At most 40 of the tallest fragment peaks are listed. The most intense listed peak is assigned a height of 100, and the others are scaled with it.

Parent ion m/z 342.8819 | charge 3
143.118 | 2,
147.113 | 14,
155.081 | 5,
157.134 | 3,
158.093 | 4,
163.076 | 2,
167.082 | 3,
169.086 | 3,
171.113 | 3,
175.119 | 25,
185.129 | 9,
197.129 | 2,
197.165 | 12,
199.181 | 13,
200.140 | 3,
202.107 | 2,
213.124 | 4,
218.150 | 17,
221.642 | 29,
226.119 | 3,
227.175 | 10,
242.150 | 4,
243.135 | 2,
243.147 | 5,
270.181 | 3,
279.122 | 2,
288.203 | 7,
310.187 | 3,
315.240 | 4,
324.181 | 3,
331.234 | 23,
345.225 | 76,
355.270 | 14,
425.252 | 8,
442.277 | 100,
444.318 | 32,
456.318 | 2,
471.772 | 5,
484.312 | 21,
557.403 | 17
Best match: KIIETPGIR
Conf.: very strong
Matched intensity: 64%; Bonds covered: 6 of 8; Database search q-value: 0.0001; From protein: Leucine-rich PPR motif-containing protein, mitochondrial (Lrpprc, Q6PB66); Residues: 908-916; Species: Mus musculus
Peak assignments: 143.118 is GI-CO internal, 155.081 is PG internal, 158.093 is y1-NH3, 171.113 is GI internal, 175.119 is y1, 199.181 is II-CO internal, 221.642 is y4++, 227.175 is II internal, 243.135 is IE internal, 288.203 is y2, 345.225 is y3, 355.270 is b3, 425.252 is y4-NH3, 442.277 is y4, 456.318 is a4, 484.312 is b4

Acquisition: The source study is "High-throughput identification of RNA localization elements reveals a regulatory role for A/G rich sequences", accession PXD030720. The sample was taken from Mus musculus. Conditions of this sample: material: RNA pull-down eluate from differentiated neuronal cell lysate; extract: desthiobiotinylated RNA affinity purification. Digestion protease: trypsin. Mass spectrometer: Q Exactive HF. The software merged each recognised isotope cluster into one peak at charge 1.